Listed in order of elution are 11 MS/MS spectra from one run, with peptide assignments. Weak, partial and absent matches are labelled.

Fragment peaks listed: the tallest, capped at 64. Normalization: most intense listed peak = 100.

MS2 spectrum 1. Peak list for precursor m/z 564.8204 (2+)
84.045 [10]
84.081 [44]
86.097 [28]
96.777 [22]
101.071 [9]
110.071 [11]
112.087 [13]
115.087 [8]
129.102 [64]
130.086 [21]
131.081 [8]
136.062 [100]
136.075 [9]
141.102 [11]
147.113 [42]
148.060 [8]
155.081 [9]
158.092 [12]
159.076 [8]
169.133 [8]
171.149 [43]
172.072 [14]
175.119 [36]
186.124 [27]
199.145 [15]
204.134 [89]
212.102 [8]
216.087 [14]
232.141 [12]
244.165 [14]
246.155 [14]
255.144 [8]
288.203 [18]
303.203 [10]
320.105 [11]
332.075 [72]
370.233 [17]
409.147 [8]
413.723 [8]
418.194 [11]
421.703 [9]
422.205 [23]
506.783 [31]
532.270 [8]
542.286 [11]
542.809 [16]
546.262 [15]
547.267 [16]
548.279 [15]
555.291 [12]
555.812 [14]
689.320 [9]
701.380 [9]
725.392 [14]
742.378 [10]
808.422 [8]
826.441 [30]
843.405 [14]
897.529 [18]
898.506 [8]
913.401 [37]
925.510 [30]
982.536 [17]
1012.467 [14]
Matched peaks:
ion	m/z
y1+ +K	147.113
y2+ +G	204.134
y3+ +V	303.203
y7+	701.380
b1+ +[Carbamidomethyl]-T	159.076
b6+	725.392
b7+ +T	826.441
b7++	413.723
b8+ +V	925.510
b9+ +G	982.536
y1-H2O+	129.102
y1-NH3+	130.086
y2-H2O+	186.124
b7-H2O+	808.422
a1+	131.081
a2+	244.165
parent-H2O++	555.812
Imm-E-H2O	84.045
Imm-K-NH3	84.081
Imm-L/I	86.097
Imm-R-NH3	112.087
Possible sequences:
  [Carbamidomethyl]-TIRPAETVGK, 80%
  anything else, 20%

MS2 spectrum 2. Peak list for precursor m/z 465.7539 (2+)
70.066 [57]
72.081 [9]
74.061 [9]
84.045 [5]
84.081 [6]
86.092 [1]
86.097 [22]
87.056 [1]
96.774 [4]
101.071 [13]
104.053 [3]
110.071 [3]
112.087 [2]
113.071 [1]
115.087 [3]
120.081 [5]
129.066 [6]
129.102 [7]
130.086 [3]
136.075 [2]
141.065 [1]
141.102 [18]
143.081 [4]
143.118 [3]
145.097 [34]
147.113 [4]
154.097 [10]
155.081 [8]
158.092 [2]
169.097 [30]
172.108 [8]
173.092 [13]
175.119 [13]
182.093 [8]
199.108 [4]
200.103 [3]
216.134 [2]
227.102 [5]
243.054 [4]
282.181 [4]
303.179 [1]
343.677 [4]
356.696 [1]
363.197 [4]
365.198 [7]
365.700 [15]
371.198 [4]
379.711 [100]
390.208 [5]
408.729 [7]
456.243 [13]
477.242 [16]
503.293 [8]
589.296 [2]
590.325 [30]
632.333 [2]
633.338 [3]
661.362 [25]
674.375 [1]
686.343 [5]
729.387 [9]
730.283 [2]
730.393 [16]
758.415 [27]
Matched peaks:
ion	m/z
y1+ +R	175.119
y2+ +Q	303.179
y3+ +S	390.208
y4+ +L	503.293
y5+ +E	632.333
y6+ +P	729.387
y6++	365.198
b2+ +QA	200.103
y1-NH3+	158.092
b2-H2O+	182.093
a1+	101.071
a2+	172.108
Imm-P	70.066
Imm-E-H2O	84.045
Imm-L/I	86.097
Imm-R-NH3	112.087
y6++ iso1	365.700
y5+ iso1	633.338
y6+ iso1	730.393
Possible sequences:
  QAPELSQR selected as M+2, 85%
  anything else, 15%
Backbone bonds with an ion: 6 of 7
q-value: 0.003

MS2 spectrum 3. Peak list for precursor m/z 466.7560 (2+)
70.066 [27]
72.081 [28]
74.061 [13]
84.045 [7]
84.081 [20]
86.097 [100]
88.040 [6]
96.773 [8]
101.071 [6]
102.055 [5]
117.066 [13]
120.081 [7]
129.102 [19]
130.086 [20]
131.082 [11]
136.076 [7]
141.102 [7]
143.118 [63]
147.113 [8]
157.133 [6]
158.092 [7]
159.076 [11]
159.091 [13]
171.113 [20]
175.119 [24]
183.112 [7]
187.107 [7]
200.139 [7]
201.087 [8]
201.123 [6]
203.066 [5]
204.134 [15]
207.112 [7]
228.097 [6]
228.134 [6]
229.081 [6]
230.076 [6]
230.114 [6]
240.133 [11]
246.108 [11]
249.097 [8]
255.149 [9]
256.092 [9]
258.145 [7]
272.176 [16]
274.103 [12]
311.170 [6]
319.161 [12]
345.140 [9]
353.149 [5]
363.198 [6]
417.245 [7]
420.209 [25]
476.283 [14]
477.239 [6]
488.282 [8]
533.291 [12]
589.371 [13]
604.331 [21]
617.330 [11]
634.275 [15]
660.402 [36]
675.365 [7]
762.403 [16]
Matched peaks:
ion	m/z
y1+ +K	147.113
y2+ +D[Carbamidomethyl]	319.161
y3+ +T	420.209
y4+ +I	533.291
y5+ +A	604.331
y6+ +A	675.365
y7+ +S	762.403
b2+ +GL	171.113
b3+ +S	258.145
y1-H2O+	129.102
y1-NH3+	130.086
b3-H2O+	240.133
b4-H2O+	311.170
a2+	143.118
internal SAA	230.114
Imm-T	74.061
Imm-K-NH3	84.081
Imm-L/I	86.097
Possible sequences:
  GLSAAITD[Carbamidomethyl]K, 70%
  anything else, 30%

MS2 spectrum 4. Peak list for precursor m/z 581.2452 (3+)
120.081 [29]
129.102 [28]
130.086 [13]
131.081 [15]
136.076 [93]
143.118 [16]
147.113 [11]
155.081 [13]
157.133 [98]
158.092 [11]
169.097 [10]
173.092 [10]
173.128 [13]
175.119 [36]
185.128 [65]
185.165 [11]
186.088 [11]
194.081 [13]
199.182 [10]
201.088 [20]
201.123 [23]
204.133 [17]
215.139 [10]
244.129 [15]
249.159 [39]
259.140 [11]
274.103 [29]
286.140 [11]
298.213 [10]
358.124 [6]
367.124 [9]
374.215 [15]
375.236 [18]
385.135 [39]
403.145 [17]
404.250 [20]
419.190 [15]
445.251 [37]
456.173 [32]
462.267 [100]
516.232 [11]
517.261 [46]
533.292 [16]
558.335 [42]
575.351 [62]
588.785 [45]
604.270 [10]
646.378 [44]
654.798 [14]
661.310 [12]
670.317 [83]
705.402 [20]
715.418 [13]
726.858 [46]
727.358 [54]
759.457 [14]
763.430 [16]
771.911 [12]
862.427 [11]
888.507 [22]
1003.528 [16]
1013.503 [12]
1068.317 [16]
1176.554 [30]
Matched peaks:
ion	m/z
y1+ +R	175.119
y3+ +VT	375.236
y4+ +S	462.267
y5+ +I	575.351
b10+	1068.317
y1-NH3+	158.092
y2-NH3+	259.140
Imm-Y	136.076
Possible sequences:
  DSYPGPEDPGVISVTR with an iron(III) ion in place of three protons (+52.911 Da); the site is not settled, 40%
  anything else, 60%

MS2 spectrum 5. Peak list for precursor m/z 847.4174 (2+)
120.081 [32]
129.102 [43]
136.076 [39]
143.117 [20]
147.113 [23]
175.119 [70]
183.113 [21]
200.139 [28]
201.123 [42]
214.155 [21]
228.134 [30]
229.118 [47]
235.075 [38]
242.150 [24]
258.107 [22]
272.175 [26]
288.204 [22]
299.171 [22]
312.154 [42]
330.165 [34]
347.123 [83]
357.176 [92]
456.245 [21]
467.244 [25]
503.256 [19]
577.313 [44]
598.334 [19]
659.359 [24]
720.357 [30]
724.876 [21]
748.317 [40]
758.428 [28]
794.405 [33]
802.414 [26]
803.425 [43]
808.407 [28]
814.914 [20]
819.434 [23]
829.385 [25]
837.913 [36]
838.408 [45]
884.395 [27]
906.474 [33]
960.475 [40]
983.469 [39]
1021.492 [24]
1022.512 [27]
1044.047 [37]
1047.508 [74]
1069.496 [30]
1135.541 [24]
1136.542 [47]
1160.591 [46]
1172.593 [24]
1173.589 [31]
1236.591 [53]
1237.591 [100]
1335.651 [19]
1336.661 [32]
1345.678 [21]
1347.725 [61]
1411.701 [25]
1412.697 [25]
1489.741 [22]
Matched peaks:
ion	m/z
y1+ +R	175.119
y5+	503.256
y10+	960.475
y11+ +S	1047.508
y12+ +L	1160.591
y14+ +GQ	1345.678
b2+ +SM[Oxidation]	235.075
y6-H2O+	598.334
parent-CH4SO++	814.914
parent-H2O++	837.913
parent-NH3++	838.408
internal ALG	242.150
internal DAA	258.107
internal LGQ	299.171
Possible sequences:
  SM[Oxidation]LGQLSSDAALGEAAR selected as M+1, 99%
Backbone bonds with an ion: 7 of 16
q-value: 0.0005

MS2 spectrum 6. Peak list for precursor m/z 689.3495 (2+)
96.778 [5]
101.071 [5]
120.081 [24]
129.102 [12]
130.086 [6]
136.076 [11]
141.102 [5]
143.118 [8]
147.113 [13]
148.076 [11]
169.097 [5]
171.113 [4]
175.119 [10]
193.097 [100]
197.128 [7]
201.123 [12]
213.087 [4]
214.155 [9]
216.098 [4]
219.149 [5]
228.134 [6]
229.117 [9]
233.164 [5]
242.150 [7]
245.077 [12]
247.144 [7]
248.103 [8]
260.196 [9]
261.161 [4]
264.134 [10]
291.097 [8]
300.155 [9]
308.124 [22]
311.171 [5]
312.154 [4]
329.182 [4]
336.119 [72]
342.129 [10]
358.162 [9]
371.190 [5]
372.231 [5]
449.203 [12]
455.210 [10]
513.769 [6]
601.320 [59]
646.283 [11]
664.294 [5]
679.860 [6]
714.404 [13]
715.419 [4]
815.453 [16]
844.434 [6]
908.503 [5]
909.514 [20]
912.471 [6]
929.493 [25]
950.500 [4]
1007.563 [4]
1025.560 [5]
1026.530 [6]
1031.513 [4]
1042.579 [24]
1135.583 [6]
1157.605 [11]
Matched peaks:
ion	m/z
y1+ +K	147.113
y2+ +L	260.196
y5+ +PDE	601.320
y6+ +L	714.404
y7+ +T	815.453
y8+ +N	929.493
y9+ +L	1042.579
y10+ +D	1157.605
b2+ +[Carbamidomethyl]-YD	336.119
b3+ +L	449.203
b5+ +NT	664.294
y1-H2O+	129.102
y1-NH3+	130.086
y8-NH3+	912.471
y9-NH3+	1025.560
b5-H2O+	646.283
a1+	193.097
a2+	308.124
internal DL-CO	201.123
internal PD	213.087
internal NT	216.098
internal LN	228.134
internal DL	229.117
internal DE	245.077
internal LNT-H2O	311.171
internal LNT	329.182
internal PDE	342.129
internal DEL	358.162
Imm-Y	136.076
Possible sequences:
  [Carbamidomethyl]-YDLNTLPDELK, 85%
  anything else, 15%
Precursor error: +1.5 ppm
Backbone bonds with an ion: 8 of 10
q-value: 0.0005

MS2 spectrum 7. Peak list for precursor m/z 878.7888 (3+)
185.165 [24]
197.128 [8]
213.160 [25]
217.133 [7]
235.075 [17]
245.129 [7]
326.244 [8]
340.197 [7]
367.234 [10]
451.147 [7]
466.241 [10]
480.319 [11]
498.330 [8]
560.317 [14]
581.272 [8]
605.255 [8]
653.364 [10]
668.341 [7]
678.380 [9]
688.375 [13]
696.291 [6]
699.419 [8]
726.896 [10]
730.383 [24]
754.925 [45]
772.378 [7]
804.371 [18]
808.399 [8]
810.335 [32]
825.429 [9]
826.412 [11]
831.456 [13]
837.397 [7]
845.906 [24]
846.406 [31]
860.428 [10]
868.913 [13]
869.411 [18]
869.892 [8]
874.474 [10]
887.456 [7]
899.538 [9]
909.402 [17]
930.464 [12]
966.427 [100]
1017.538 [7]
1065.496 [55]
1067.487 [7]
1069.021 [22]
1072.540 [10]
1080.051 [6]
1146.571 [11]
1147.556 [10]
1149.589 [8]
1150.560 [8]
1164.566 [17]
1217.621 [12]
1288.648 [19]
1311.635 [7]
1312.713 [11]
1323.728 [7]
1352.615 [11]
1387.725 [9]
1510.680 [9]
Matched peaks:
ion	m/z
y3+ +QYR	466.241
y4+ +D	581.272
y5+ +D	696.291
y6+ +N	810.335
y7+ +V	909.402
y8+ +G	966.427
y9+ +V	1065.496
y10+ +V	1164.566
y11+ +F	1311.635
y20++	1069.021
b2+ +VI	213.160
b3+ +L	326.244
b5+ +TA	498.330
b14+	1323.728
b5-H2O+	480.319
b14-H2O++	653.364
b15-H2O++	726.896
a2+	185.165
internal PGK[Carbamidomethyl]	340.197
Possible sequences:
  VILTAPGK[Carbamidomethyl]GDGVGTFVVGVNDDQYR, 40%
  VILTAPGKGD[Carbamidomethyl]GVGTFVVGVNDDQYR, 25%
  anything else, 35%

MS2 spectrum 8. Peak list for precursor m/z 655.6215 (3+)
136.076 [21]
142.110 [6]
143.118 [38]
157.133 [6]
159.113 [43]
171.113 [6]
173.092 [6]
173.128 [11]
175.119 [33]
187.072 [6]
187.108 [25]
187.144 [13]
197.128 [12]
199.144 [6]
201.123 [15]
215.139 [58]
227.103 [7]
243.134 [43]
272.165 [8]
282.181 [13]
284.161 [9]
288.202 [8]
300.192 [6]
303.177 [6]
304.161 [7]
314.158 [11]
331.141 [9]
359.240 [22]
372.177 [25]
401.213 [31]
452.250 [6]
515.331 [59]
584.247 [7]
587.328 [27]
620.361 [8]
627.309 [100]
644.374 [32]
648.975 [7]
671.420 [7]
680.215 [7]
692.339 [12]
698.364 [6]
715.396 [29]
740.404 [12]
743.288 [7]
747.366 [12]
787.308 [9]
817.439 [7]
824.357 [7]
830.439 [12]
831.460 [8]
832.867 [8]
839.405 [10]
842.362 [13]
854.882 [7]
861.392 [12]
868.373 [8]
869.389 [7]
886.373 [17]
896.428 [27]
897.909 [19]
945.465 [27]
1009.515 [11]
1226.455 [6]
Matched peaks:
ion	m/z
y1+ +R	175.119
y2+ +E	304.161
y3+ +P	401.213
y5+ +PE	627.309
y5++	314.158
b2+ +IE	243.134
b3+ +E	372.177
a2+	215.139
internal AIP	282.181
Possible sequences:
  IEELMAAVDEAIPEPER, carrying an iron(III) ion in place of three protons (+52.911 Da) at an undetermined site, 40%
  anything else, 60%

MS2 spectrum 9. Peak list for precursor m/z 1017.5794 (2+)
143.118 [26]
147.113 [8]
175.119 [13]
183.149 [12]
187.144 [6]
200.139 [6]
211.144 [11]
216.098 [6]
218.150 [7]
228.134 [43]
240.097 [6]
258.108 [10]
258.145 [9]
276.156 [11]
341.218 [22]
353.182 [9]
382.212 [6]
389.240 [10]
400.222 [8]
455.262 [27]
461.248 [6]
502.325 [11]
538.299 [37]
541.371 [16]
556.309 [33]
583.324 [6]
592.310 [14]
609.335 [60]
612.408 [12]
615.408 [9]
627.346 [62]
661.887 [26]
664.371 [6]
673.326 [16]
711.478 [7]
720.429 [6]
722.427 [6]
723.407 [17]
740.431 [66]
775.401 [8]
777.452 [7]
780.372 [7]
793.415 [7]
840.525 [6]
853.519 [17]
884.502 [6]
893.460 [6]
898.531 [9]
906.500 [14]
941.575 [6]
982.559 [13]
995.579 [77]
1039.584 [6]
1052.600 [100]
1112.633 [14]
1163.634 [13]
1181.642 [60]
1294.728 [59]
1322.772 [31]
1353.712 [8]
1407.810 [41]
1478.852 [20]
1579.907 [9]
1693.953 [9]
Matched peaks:
ion	m/z
y1+ +K	147.113
y2+ +E	276.156
y3+ +I	389.240
y4+ +L	502.325
y5+ +L	615.408
y8+ +PGE	898.531
y9+ +P	995.579
y10+ +G	1052.600
y11+ +E	1181.642
y12+ +L	1294.728
y13+ +L	1407.810
y14+ +A	1478.852
y15+ +T	1579.907
y16+ +N	1693.953
b2+ +[Carbamidomethyl]-IG	228.134
b3+ +L	341.218
b4+ +N	455.262
b5+ +T	556.309
b6+ +A	627.346
b7+ +L	740.431
b8+ +L	853.519
b9+ +E	982.559
b10+ +G	1039.584
y2-H2O+	258.145
y11-H2O+	1163.634
b5-H2O+	538.299
b6-H2O+	609.335
b7-H2O+	722.427
b7-NH3+	723.407
a1+	143.118
a2+	200.139
internal NT	216.098
internal LNTA	400.222
Possible sequences:
  [Carbamidomethyl]-IGLNTALLEGPPGELLIEK, 65%
  anything else, 35%

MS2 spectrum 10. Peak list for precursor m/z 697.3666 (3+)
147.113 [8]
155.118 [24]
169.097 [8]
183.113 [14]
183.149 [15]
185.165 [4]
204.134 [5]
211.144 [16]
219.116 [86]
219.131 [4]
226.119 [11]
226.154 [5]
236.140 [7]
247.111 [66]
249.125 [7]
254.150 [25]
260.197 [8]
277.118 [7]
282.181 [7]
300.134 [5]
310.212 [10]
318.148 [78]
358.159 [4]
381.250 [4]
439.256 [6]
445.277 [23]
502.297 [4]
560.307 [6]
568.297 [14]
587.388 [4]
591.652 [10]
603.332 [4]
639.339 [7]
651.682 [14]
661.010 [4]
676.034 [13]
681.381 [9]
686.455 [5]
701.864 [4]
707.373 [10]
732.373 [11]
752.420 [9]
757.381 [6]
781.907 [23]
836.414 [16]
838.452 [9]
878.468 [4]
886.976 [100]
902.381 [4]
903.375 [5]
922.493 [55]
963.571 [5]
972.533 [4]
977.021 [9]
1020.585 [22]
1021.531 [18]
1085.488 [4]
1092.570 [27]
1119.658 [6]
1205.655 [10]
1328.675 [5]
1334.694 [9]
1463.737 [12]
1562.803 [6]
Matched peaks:
ion	m/z
y1+ +K	147.113
y2+ +I	260.197
y4+ +GQ	445.277
y5+ +D	560.307
y6+ +F	707.373
y7+ +E	836.414
y8+ +K[Carbamidomethyl]	1021.531
y9+ +A	1092.570
y10+ +I	1205.655
y10++	603.332
y11+ +E	1334.694
y12+ +E	1463.737
y12++	732.373
y13+ +V	1562.803
y13++	781.907
y14++ +I	838.452
y15++ +P	886.976
y15+++	591.652
y16++ +A	922.493
b2+ +M[Oxidation]V	247.111
b3+ +A	318.148
y15-NH3++	878.468
b2-CH4SO+	183.113
b3-CH4SO+	254.150
b3-H2O+	300.134
b13-NH3++	757.381
a2+	219.116
parent-CH4SO+++	676.034
internal AP	169.097
internal PI-CO	183.149
internal PI	211.144
internal EF-CO	249.125
internal EF	277.118
internal API	282.181
internal PIV	310.212
internal VEE	358.159
internal VAPI	381.250
internal PIVE	439.256
internal PIVEE	568.297
internal PIVEEI	681.381
Possible sequences:
  M[Oxidation]VAPIVEEIAK[Carbamidomethyl]EFDGQIK, 75%
  anything else, 25%

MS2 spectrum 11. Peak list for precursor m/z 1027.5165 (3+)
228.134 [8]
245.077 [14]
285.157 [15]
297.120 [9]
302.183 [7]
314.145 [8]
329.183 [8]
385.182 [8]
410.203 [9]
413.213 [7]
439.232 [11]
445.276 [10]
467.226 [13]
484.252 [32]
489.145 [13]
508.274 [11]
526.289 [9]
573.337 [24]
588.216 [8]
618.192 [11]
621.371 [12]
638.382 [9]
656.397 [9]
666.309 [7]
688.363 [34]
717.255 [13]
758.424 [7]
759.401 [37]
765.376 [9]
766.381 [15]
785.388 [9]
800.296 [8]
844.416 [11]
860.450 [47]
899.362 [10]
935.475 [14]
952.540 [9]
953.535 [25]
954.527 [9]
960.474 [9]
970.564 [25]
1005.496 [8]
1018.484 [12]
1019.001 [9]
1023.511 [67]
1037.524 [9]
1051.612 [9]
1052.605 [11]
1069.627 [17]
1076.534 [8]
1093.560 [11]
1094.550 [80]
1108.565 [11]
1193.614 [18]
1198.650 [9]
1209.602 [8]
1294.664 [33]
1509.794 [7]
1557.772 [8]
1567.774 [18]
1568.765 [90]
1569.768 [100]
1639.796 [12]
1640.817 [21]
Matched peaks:
ion	m/z
y4+	445.276
y6+ +GA	573.337
y7+ +N[Deamidated]	688.363
y8+ +A	759.401
y9+ +T	860.450
y10+ +Y	1023.511
y11+ +A	1094.550
y12+ +V	1193.614
y13+ +T	1294.664
b2+ +QV	228.134
b3+ +T	329.183
b6+ +LTL	656.397
b9+ +TNV	970.564
b10+ +V	1069.627
b14+	1557.772
y10-H2O+	1005.496
y11-H2O+	1076.534
b5-NH3+	526.289
b6-H2O+	638.382
b9-H2O+	952.540
b9-NH3+	953.535
b10-H2O+	1051.612
b10-NH3+	1052.605
internal ED	245.077
internal GANA	314.145
internal EDED	489.145
Possible sequences:
  QVTLTLTNVVEDEDEVTVAYTAN[Deamidated]GANALK selected as M+1, 90%
Backbone bonds with an ion: 15 of 28

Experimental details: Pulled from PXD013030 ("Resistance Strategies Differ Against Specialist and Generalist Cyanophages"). Proteins were digested with trypsin. Acquisition details: instrument Q Exactive, fragmentation HCD.